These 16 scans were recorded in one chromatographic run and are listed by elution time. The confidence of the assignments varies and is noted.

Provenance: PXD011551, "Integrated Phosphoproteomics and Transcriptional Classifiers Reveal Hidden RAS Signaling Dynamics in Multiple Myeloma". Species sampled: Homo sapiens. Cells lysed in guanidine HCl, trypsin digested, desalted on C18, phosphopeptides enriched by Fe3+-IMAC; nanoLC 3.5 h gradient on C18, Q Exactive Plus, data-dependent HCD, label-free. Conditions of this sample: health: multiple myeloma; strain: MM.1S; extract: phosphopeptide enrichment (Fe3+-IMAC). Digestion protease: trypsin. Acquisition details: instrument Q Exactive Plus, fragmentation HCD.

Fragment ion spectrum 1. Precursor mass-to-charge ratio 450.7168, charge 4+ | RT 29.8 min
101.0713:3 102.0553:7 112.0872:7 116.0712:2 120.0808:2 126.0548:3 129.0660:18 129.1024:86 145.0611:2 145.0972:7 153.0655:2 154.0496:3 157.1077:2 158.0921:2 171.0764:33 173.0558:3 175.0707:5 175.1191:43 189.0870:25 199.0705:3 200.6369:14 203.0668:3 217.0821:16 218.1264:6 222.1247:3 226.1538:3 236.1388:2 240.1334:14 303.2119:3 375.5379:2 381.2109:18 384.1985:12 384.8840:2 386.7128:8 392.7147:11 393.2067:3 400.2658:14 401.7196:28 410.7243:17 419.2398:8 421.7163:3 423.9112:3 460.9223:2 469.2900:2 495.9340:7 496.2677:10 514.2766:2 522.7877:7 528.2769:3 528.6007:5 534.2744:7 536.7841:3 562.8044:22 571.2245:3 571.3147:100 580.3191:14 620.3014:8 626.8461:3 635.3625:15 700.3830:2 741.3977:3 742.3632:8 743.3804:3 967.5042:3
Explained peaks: 175.1191 y(1) +R, 303.2119 y(2) +K, 400.2658 y(3) +P, 200.6369 y(3)^2, 620.3014 y(10)^2, 528.6007 y(13)^3 +SEK, 217.0821 b(2) +TD, 157.1077 y(1)-H2O, 158.0921 y(1)-NH3, 469.2900 y(4)-H3PO4, 741.3977 y(7)-H3PO4, 522.7877 y(9)-H3PO4^2, 571.3147 y(10)-H3PO4^2, 635.3625 y(11)-H3PO4^2, 199.0705 b(2)-H2O, 189.0870 a(2), 101.0713 imm Q, 102.0553 imm E, 112.0872 imm R-NH3, 120.0808 imm F
ID: TDSEKPFRGSQS(+79.97)PKR
Confidence in the match: strong
Other candidates: TDSEKPFRGS(+79.97)QSPKR (very weak)
These differ only in where the modification sits.
Modified residues: phosphorylation on S12
Chemical formula: C72H119N24O28P
Calculated mass: 1798.8363 Da
Share of listed intensity explained: 41%
Order taken from the database: T1-D2, S3-K5, P6-S12

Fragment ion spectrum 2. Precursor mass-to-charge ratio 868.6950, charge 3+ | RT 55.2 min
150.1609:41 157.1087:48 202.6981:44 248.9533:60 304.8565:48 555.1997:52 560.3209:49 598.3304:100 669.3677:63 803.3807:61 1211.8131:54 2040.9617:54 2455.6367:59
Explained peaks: none made
ID: unidentified

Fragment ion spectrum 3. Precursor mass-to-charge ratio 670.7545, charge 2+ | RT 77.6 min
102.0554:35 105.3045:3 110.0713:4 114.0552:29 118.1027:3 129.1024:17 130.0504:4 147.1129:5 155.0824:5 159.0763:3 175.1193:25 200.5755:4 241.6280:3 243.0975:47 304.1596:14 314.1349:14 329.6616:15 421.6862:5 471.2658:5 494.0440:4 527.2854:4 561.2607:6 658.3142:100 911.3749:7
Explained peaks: 175.1193 y(1) +R, 304.1596 y(2) +E, 561.2607 y(5) +GAE, 658.3142 y(6) +P, 329.6616 y(6)^2, 114.0552 b(1) +(+42.01)-A, 243.0975 b(2) +E, 314.1349 b(3) +A, 421.6862 y(8)-H3PO4^2, 155.0824 int PG, 159.0763 int AS, 102.0554 imm E
ID: (+42.01)-AEASS(+79.97)DPGAEER
Confidence in the match: strong
Other candidates: (+42.01)-AEAS(+79.97)SDPGAEER (very weak)
These differ only in where the modification sits.
Modified residues: acetylation on the N-terminus and phosphorylation on S5
Chemical formula: C49H78N15O27P
Calculated mass: 1339.4929 Da
Share of listed intensity explained: 82%
Order taken from the database: S4-D6, G8-E10

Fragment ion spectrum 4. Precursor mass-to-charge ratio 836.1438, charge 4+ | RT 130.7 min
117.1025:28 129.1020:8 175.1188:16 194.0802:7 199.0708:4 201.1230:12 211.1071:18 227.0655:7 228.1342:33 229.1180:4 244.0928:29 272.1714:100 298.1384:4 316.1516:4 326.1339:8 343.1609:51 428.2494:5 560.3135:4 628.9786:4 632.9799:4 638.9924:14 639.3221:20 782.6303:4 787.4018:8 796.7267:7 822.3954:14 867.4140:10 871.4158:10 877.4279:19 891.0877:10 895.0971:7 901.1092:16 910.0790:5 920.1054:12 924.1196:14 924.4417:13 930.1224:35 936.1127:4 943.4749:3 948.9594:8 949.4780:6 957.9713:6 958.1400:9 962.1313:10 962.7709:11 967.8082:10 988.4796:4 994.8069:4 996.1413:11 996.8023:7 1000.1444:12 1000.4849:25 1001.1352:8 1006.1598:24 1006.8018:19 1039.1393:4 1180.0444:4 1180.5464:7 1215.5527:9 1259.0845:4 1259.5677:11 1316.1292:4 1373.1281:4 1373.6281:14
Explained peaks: 175.1188 y(1) +R, 272.1714 y(2) +P, 891.0877 y(26)^3, 910.0790 y(27)^3 +G, 962.7709 y(29)^3 +SA, 228.1342 b(2) +VQ, 343.1609 b(3) +D, 949.4780 y(10)-H3PO4, 957.9713 y(19)-H3PO4^2, 211.1071 b(2)-NH3, 326.1339 b(3)-NH3, 1316.1292 b(27)-NH3^2, 298.1384 int DLS-H2O, 316.1516 int DLS
ID: VQDLSAGGQGSLTDSGPERRPEGPGAQAPSS(+79.97)PR
Confidence in the match: moderate
Other candidates: VQDLSAGGQGSLTDSGPERRPEGPGAQAPS(+79.97)SPR (very weak)
These differ only in where the modification sits.

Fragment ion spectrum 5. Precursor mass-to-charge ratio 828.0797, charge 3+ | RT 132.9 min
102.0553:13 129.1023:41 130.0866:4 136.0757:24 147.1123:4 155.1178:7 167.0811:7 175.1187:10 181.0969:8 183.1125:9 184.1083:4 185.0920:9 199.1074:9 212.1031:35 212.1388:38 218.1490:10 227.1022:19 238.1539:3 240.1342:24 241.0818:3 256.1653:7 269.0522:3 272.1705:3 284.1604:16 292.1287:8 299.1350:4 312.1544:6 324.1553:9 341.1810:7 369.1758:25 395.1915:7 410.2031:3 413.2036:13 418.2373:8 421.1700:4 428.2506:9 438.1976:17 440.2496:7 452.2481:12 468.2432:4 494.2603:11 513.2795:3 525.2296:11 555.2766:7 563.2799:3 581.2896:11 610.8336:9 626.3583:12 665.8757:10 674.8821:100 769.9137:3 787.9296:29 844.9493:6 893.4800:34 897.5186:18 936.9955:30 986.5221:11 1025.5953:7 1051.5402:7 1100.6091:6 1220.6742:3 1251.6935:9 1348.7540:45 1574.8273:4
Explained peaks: 147.1123 y(1) +K, 218.1490 y(2) +A, 897.5186 y(8), 1025.5953 y(9) +K, 1251.6935 y(11) +PE, 626.3583 y(11)^2, 1348.7540 y(12) +P, 674.8821 y(12)^2, 1574.8273 y(14) +PE, 787.9296 y(14)^2, 844.9493 y(15)^2 +N, 893.4800 y(16)^2 +P, 936.9955 y(17)^2 +S, 986.5221 y(18)^2 +V, 269.0522 b(2) +TS(+79.97), 129.1023 y(1)-H2O, 130.0866 y(1)-NH3, 440.2496 y(8)-H2O^2, 665.8757 y(12)-H2O^2, 284.1604 b(3)-H3PO4, 413.2036 b(4)-H3PO4, 167.0811 int SP-H2O, 181.0969 int TP-H2O, 184.1083 int PN-CO, 185.0920 int SP, 199.1074 int TP, 212.1031 int PN, 227.1022 int PE, 299.1350 int SPN, 324.1553 int PEP, 438.1976 int PNPE, 452.2481 int PPEK, 102.0553 imm E
ID: TS(+79.97)LEVSPNPEPPEKPVRTPEAK
Confidence in the match: strong
Other candidates: T(+79.97)SLEVSPNPEPPEKPVRTPEAK (very weak)
These differ only in where the modification sits.
Modified residues: phosphorylation on S2
Chemical formula: C105H173N28O39P
Calculated mass: 2481.2152 Da
Share of listed intensity explained: 66%
Order taken from the database: T1-S2, L3-E4, P9-E10, P12-E13, P15-E20

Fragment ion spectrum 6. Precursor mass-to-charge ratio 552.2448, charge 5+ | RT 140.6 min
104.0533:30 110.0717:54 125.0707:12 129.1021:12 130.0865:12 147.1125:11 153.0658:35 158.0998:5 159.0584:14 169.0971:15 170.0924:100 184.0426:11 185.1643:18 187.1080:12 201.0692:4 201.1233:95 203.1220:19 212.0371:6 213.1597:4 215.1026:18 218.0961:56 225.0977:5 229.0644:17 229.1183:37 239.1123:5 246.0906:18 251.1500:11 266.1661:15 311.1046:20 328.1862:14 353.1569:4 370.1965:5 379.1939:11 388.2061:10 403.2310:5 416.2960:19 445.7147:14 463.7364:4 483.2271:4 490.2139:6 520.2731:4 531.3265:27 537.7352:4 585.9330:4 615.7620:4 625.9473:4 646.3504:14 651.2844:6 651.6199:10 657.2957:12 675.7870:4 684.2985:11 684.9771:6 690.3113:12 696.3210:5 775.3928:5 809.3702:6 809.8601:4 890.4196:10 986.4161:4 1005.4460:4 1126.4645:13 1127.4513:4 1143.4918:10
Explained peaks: 147.1125 y(1) +K, 416.2960 y(3) +RL, 531.3265 y(4) +D, 266.1661 y(4)^2, 646.3504 y(5) +D, 775.3928 y(6) +E, 890.4196 y(7) +D, 445.7147 y(7)^2, 1005.4460 y(8) +D, 986.4161 y(16)^2, 246.0906 b(2) +NM, 129.1021 y(1)-H2O, 130.0865 y(1)-NH3, 379.1939 y(6)-H2O^2, 537.7352 y(9)-H3PO4^2, 229.0644 b(2)-NH3, 218.0961 a(2), 328.1862 int VDL, 353.1569 int NTH, 388.2061 int HHL, 490.2139 int NTHH, 104.0533 imm M, 110.0717 imm H
ID: NMVDLVNTHHLHSSS(+79.97)DDEDDRLK
Confidence in the match: weak
Other candidates: NMVDLVNTHHLHS(+79.97)SSDDEDDRLK (very weak); NMVDLVNTHHLHSS(+79.97)SDDEDDRLK (very weak); NMVDLVNT(+79.97)HHLHSSSDDEDDRLK (very weak)
These differ only in where the modification sits.

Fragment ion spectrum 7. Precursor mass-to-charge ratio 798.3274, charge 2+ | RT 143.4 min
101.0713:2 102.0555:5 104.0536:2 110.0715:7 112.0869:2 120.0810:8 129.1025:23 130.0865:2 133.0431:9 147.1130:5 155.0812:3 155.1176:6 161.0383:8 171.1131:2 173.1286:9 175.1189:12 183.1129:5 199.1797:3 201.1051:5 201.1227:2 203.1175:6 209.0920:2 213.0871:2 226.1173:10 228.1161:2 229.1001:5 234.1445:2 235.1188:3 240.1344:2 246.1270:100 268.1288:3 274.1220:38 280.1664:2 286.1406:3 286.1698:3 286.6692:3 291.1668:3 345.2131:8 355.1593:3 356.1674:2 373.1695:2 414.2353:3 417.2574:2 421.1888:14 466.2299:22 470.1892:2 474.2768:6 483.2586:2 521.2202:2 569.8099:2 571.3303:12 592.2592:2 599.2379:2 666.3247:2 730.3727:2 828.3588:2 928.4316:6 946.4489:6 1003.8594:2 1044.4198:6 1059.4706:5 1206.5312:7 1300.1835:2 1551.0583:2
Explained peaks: 147.1130 y(1) +K, 345.2131 y(3) +PT, 599.2379 y(5) +SS(+79.97), 828.3588 y(7) +TQ, 1044.4198 y(9) +SE, 274.1220 b(2) +C(+57.02)I, 421.1888 b(3) +F, 129.1025 y(1)-H2O, 130.0865 y(1)-NH3, 414.2353 y(4)-H3PO4, 730.3727 y(7)-H3PO4, 470.1892 y(8)-H2O^2, 946.4489 y(9)-H3PO4, 133.0431 a(1), 246.1270 a(2), 101.0713 imm Q, 102.0555 imm E, 104.0536 imm M, 120.0810 imm F
ID: C(+57.02)IFMSETQSS(+79.97)PTK
Confidence in the match: strong
Other candidates: C(+57.02)IFMSETQS(+79.97)SPTK (very weak)
These differ only in where the modification sits.
Modified residues: carbamidomethylation on C1 and phosphorylation on S10
Chemical formula: C63H103N16O26PS2
Calculated mass: 1594.6408 Da
Share of listed intensity explained: 54%
Order taken from the database: C1-I2, S5-E6, T7-Q8, S9-S10, P11-T12

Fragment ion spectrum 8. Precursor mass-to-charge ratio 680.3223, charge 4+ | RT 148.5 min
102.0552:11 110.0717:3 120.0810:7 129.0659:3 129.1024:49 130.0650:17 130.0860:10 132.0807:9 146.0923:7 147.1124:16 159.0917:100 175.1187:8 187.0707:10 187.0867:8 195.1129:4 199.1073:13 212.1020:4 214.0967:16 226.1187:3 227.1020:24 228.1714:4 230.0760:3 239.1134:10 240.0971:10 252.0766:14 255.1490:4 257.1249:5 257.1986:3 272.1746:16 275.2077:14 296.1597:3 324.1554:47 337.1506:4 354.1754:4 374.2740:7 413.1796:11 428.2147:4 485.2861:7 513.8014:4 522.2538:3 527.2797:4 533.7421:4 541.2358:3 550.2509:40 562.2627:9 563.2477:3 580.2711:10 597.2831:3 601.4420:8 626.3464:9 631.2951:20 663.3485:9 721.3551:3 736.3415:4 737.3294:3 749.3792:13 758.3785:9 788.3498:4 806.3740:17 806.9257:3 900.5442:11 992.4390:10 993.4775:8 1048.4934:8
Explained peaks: 147.1124 y(1) +K, 275.2077 y(2) +K, 374.2740 y(3) +V, 601.4420 y(5) +KV, 900.5442 y(8) +PSD, 721.3551 y(13)^2, 257.1249 b(2) +QQ, 354.1754 b(3) +P, 580.2711 b(5) +PE, 806.3740 b(7) +PE, 992.4390 b(8) +W, 129.1024 y(1)-H2O, 130.0860 y(1)-NH3, 257.1986 y(2)-H2O, 485.2861 y(9)-H3PO4^2, 758.3785 y(15)-H3PO4^2, 239.1134 b(2)-H2O, 240.0971 b(2)-NH3, 337.1506 b(3)-NH3, 562.2627 b(5)-H2O, 563.2477 b(5)-NH3, 788.3498 b(7)-H2O, 230.0760 int GDG, 324.1554 int PPE, 413.1796 int PEW, 428.2147 int PSDK, 527.2797 int PSDKV, 550.2509 int PPEPE, 626.3464 int PSDKVV, 102.0552 imm E, 159.0917 imm W
ID: QQPPEPEWIGDGESTS(+79.97)PSDKVVKK
Confidence in the match: strong
Modified residues: phosphorylation on S16
Chemical formula: C115H181N30O44P
Calculated mass: 2717.2586 Da
Share of listed intensity explained: 63%
Order taken from the database: P4-E5, P6-E7, I9-D11, G12-S16, P17-D19, K20-V21

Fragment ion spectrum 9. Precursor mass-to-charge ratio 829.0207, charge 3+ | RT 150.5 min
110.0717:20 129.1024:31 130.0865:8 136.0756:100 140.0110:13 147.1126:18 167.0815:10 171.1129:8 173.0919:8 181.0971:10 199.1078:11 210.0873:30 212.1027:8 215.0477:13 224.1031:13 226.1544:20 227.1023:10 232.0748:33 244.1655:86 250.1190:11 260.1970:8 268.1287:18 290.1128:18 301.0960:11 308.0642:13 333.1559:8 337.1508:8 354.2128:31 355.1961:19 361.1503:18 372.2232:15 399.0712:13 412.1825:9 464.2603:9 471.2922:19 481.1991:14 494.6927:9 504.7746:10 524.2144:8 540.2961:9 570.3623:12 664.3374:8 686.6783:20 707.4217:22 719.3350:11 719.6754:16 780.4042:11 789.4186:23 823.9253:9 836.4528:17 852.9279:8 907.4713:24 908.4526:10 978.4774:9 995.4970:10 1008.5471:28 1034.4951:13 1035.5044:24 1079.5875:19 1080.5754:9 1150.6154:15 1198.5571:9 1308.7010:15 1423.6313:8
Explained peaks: 147.1126 y(1) +K, 244.1655 y(2) +P, 372.2232 y(3) +Q, 471.2922 y(4) +V, 570.3623 y(5) +V, 707.4217 y(6) +H, 354.2128 y(6)^2, 836.4528 y(7) +E, 1008.5471 y(9) +TA, 504.7746 y(9)^2, 1079.5875 y(10) +A, 540.2961 y(10)^2, 1150.6154 y(11) +A, 1308.7010 y(13) +GT, 789.4186 y(16)^2 +PTA, 232.0748 b(2) +AC(+57.02), 399.0712 b(3) +S(+79.97), 129.1024 y(1)-H2O, 130.0865 y(1)-NH3, 226.1544 y(2)-H2O, 355.1961 y(3)-NH3, 780.4042 y(16)-H2O^2, 823.9253 y(17)-H3PO4^2, 301.0960 b(3)-H3PO4, 171.1129 int PT-CO, 173.0919 int TA, 181.0971 int PT-H2O, 199.1078 int PT, 464.2603 int HVVQ, 110.0717 imm H
ID: AC(+57.02)S(+79.97)PTSGS(+79.97)PTAGTAATAEHVVQPK
Confidence in the match: moderate

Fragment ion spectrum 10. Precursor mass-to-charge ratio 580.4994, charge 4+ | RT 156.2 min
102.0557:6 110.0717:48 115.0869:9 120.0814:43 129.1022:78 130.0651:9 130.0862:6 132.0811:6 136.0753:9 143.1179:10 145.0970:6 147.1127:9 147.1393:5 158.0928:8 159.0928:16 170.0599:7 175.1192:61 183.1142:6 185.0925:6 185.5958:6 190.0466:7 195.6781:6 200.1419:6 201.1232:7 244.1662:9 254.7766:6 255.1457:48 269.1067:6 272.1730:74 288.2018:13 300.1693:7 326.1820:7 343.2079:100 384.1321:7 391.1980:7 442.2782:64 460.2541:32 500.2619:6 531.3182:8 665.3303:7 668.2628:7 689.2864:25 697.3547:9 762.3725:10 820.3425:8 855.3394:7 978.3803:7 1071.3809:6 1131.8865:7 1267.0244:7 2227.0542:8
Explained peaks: 175.1192 y(1) +R, 272.1730 y(2) +P, 343.2079 y(3) +A, 442.2782 y(4) +V, 689.2864 b(12)^2, 820.3425 b(14)^2 +FD, 158.0928 y(1)-NH3, 255.1457 y(2)-NH3, 326.1820 y(3)-NH3, 697.3547 y(7)-H3PO4, 269.1067 int HM, 384.1321 int HMD, 102.0557 imm E, 110.0717 imm H, 120.0814 imm F
ID: KSKGESDDFHMDFDS(+79.97)AVAPR
Confidence in the match: strong
Modified residues: phosphorylation on S15
Chemical formula: C95H144N27O37PS
Calculated mass: 2317.9675 Da
Share of listed intensity explained: 58%
Order taken from the database: K1-D12, F13-D14, S15-A16

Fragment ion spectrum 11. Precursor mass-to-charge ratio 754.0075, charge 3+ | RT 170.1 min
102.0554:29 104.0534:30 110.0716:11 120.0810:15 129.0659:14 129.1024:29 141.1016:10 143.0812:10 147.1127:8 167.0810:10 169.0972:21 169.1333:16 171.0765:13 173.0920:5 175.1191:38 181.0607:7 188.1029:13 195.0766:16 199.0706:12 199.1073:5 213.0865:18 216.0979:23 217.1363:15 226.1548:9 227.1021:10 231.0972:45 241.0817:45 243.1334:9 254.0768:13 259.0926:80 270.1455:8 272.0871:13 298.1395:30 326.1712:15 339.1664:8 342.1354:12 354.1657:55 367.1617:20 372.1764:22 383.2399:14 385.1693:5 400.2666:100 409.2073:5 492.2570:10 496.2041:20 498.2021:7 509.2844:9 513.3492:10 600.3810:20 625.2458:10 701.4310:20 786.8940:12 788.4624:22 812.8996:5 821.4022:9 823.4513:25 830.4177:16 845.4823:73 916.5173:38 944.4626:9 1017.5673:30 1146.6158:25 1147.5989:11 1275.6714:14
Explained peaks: 175.1191 y(1) +R, 400.2666 y(3) +PK, 513.3492 y(4) +I, 600.3810 y(5) +S, 701.4310 y(6) +T, 788.4624 y(7) +S, 845.4823 y(8) +G, 916.5173 y(9) +A, 1017.5673 y(10) +T, 509.2844 y(10)^2, 1146.6158 y(11) +E, 259.0926 b(2) +EE, 372.1764 b(3) +L, 383.2399 y(3)-NH3, 786.8940 y(15)-H3PO4^2, 830.4177 y(16)-H3PO4^2, 241.0817 b(2)-H2O, 354.1657 b(3)-H2O, 102.0554 a(1), 231.0972 a(2), 129.0659 int AG, 173.0920 int TA, 216.0979 int AGS, 226.1548 int PK, 243.1334 int EL, 104.0534 imm M
ID: EELMSS(+79.97)DLEETAGSTSIPKR
Confidence in the match: strong
Other candidates: EELMS(+79.97)SDLEETAGSTSIPKR (very weak)
These differ only in where the modification sits.
Modified residues: phosphorylation on S6
Chemical formula: C89H151N24O40PS
Calculated mass: 2258.9978 Da
Share of listed intensity explained: 62%
Order taken from the database: M4-E9, P18-K19

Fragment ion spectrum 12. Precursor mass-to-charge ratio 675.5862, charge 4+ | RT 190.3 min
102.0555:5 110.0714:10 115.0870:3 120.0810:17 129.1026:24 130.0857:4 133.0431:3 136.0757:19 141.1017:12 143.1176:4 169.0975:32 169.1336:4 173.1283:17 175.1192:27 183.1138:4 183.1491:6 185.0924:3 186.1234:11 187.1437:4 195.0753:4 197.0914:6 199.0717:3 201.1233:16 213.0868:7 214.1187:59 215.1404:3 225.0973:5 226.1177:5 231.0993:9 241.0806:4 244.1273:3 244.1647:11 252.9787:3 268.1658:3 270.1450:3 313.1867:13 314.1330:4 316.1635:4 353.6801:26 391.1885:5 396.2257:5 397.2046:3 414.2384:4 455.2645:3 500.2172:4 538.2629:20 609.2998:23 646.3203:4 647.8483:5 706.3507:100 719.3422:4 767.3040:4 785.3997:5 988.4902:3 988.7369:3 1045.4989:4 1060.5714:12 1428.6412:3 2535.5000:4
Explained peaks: 175.1192 y(1) +R, 538.2629 y(4) +FSE, 609.2998 y(5) +A, 706.3507 y(6) +P, 353.6801 y(6)^2, 214.1187 b(2) +VN, 313.1867 b(3) +V, 414.2384 b(4) +T, 1060.5714 b(9), 197.0914 b(2)-NH3, 396.2257 b(4)-H2O, 397.2046 b(4)-NH3, 988.4902 b(18)-H2O^2, 186.1234 a(2), 141.1017 int PA-CO, 169.0975 int PA, 173.1283 int VT-CO, 183.1138 int VT-H2O, 201.1233 int VT, 213.0868 int TE-H2O, 231.0993 int TE, 268.1658 int VPA, 270.1450 int PAT, 316.1635 int PAF, 102.0555 imm E, 120.0810 imm F, 136.0757 imm Y
ID: VNVTVDYIRPAS(+79.97)PATETVPAFSER
Confidence in the match: moderate
Other candidates: VNVTVDYIRPASPAT(+79.97)ETVPAFSER (very weak); VNVTVDYIRPASPATET(+79.97)VPAFSER (very weak)
These differ only in where the modification sits.

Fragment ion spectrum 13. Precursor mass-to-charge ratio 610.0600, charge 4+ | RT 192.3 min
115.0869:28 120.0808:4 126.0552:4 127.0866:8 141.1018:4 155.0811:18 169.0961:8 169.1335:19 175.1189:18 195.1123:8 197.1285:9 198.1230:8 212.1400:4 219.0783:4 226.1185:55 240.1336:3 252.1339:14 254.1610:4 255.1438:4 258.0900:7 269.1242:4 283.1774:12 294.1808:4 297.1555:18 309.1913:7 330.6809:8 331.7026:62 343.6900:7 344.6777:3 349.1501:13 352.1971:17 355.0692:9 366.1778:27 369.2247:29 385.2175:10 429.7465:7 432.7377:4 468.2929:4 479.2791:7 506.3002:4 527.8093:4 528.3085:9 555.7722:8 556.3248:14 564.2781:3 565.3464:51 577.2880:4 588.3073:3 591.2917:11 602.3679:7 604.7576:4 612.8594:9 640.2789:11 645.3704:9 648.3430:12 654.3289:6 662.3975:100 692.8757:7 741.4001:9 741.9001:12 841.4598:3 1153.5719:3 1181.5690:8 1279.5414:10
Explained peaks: 175.1189 y(1) +R, 369.2247 y(3) +PP, 468.2929 y(4) +V, 565.3464 y(5) +P, 283.1774 y(5)^2, 662.3975 y(6) +P, 331.7026 y(6)^2, 385.2175 b(3) +VER, 604.7576 b(10)^2, 1279.5414 b(11) +A, 640.2789 b(11)^2, 254.1610 y(2)-H2O, 255.1438 y(2)-NH3, 352.1971 y(3)-NH3, 645.3704 y(6)-NH3, 648.3430 b(6)-H3PO4, 555.7722 b(10)-H3PO4^2, 1181.5690 b(11)-H3PO4, 591.2917 b(11)-H3PO4^2, 141.1018 int AP-CO, 169.0961 int AP, 169.1335 int PV-CO, 195.1123 int PP, 197.1285 int PV, 198.1230 int PQ-CO, 219.0783 int SM, 226.1185 int PQ, 294.1808 int PPV, 297.1555 int APQ, 120.0808 imm F
ID: VERPPS(+79.97)PFSMAPQASLPPVPPR
Confidence in the match: moderate
Other candidates: VERPPSPFS(+79.97)MAPQASLPPVPPR (very weak)
These differ only in where the modification sits.

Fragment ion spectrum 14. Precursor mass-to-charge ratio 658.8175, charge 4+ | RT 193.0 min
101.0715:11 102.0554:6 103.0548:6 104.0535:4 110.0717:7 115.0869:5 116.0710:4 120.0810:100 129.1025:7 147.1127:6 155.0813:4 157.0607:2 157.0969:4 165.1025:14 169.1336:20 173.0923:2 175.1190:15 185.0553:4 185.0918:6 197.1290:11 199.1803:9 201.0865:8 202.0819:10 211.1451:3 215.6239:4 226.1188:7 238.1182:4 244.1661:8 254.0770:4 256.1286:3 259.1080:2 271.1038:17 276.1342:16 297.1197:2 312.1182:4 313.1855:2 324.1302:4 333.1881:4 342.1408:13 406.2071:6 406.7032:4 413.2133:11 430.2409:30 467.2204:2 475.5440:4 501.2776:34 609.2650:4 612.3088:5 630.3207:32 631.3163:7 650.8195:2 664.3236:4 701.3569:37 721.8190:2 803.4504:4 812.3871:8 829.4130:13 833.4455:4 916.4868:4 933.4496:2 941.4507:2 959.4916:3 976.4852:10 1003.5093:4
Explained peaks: 175.1190 y(1) +R, 333.1881 y(3) +SA, 430.2409 y(4) +P, 215.6239 y(4)^2, 501.2776 y(5) +A, 630.3207 y(6) +E, 701.3569 y(7) +A, 829.4130 y(8) +Q, 976.4852 y(9) +F, 202.0819 b(2) +SN, 413.2133 y(4)-NH3, 612.3088 y(6)-H2O, 812.3871 y(8)-NH3, 406.2071 y(8)-H2O^2, 185.0553 b(2)-NH3, 271.1038 b(3)-H2O, 342.1408 b(4)-H2O, 721.8190 b(14)-H2O^2, 157.0969 int PS-CO, 169.1336 int PV-CO, 173.0923 int AE-CO, 185.0918 int PS, 197.1290 int PV, 201.0865 int AE, 211.1451 int PL, 238.1182 int SAP-H2O, 256.1286 int SAP, 276.1342 int FQ, 101.0715 imm Q, 102.0554 imm E, 110.0717 imm H, 120.0810 imm F
ID: SNSAPLIHGLSDTS(+79.97)PVFQAEAPSAR
Confidence in the match: weak
Other candidates: SNS(+79.97)APLIHGLSDTSPVFQAEAPSAR (very weak); SNSAPLIHGLS(+79.97)DTSPVFQAEAPSAR (very weak); SNSAPLIHGLSDT(+79.97)SPVFQAEAPSAR (very weak)
These differ only in where the modification sits.

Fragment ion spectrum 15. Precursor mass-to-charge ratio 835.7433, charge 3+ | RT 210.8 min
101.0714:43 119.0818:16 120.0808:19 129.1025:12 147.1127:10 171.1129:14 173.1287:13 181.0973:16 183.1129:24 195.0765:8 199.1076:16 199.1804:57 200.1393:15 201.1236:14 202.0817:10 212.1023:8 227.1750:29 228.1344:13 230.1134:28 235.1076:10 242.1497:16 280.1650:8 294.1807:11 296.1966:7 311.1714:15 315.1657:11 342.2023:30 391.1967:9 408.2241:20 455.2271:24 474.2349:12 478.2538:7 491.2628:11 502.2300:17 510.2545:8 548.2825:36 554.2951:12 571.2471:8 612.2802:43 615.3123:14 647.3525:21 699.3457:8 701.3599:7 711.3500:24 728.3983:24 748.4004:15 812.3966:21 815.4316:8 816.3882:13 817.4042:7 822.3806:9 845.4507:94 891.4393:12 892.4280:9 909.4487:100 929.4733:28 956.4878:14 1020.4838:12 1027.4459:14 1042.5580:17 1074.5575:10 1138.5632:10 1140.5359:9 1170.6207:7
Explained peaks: 147.1127 y(1) +K, 294.1807 y(2) +F, 408.2241 y(3) +N, 612.2802 y(5) +GM(+15.99), 711.3500 y(6) +V, 812.3966 y(7) +T, 909.4487 y(8) +P, 455.2271 y(8)^2, 1138.5632 y(10) +TQ, 227.1750 b(2) +LL, 342.2023 b(3) +D, 1027.4459 b(9), 1140.5359 b(10) +L, 129.1025 y(1)-H2O, 391.1967 y(3)-NH3, 491.2628 y(4)-CH4SO, 548.2825 y(5)-CH4SO, 647.3525 y(6)-CH4SO, 748.4004 y(7)-CH4SO, 845.4507 y(8)-CH4SO, 891.4393 y(8)-H2O, 892.4280 y(8)-NH3, 1020.4838 y(9)-NH3, 510.2545 y(9)-H2O^2, 1074.5575 y(10)-CH4SO, 615.3123 b(6)-H3PO4, 728.3983 b(7)-H3PO4, 815.4316 b(8)-H3PO4, 929.4733 b(9)-H3PO4, 1042.5580 b(10)-H3PO4, 1170.6207 b(11)-H3PO4, 199.1804 a(2), 171.1129 int PT-CO, 173.1287 int LS-CO, 181.0973 int PT-H2O, 183.1129 int LS-H2O, 199.1076 int PT, 200.1393 int NL-CO, 201.1236 int LS, 202.0817 int SN, 212.1023 int TQ-H2O, 228.1344 int NL, 230.1134 int TQ, 242.1497 int LQ, 315.1657 int LSN, 502.2300 int PTVGM(+15.99), 101.0714 imm Q, 120.0808 imm F
ID: LLDFGS(+79.97)LSNLQVTQPTVGM(+15.99)NFK
Confidence in the match: strong
Other candidates: LLDFGSLS(+79.97)NLQVTQPTVGM(+15.99)NFK (very weak)
These differ only in where the modification sits.
Modified residues: phosphorylation on S6 and oxidation on M19
Chemical formula: C108H174N27O37PS
Calculated mass: 2504.2022 Da
Share of listed intensity explained: 86%
Order taken from the database: F4-N9, Q11-V12, T13-Q14, G18-M19

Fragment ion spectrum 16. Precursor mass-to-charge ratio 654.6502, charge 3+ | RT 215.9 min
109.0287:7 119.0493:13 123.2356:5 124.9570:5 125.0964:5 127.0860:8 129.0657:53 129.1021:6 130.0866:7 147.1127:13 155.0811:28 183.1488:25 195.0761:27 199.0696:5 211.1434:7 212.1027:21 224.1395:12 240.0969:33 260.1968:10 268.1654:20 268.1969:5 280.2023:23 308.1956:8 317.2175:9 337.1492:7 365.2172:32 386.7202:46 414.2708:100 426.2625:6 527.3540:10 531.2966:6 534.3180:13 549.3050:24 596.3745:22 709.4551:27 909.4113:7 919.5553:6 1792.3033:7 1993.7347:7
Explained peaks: 147.1127 y(1) +K, 260.1968 y(2) +L, 317.2175 y(3) +G, 414.2708 y(4) +P, 527.3540 y(5) +L, 240.0969 b(2) +(-17.03)-QQ, 337.1492 b(3) +P, 129.1021 y(1)-H2O, 130.0866 y(1)-NH3, 596.3745 y(6)-H3PO4, 709.4551 y(7)-H3PO4, 212.1027 a(2), 268.1654 int PLG, 308.1956 int PPL, 365.2172 int PPLG
ID: (-17.03)-QQPPLGPS(+79.97)SSLLS(+79.97)LPGLK
Confidence in the match: very weak
Other candidates: (-17.03)-QQPPLGPSS(+79.97)SLLS(+79.97)LPGLK (very weak); (-17.03)-QQPPLGPSSS(+79.97)LLS(+79.97)LPGLK (very weak)
These differ only in where the modification sits.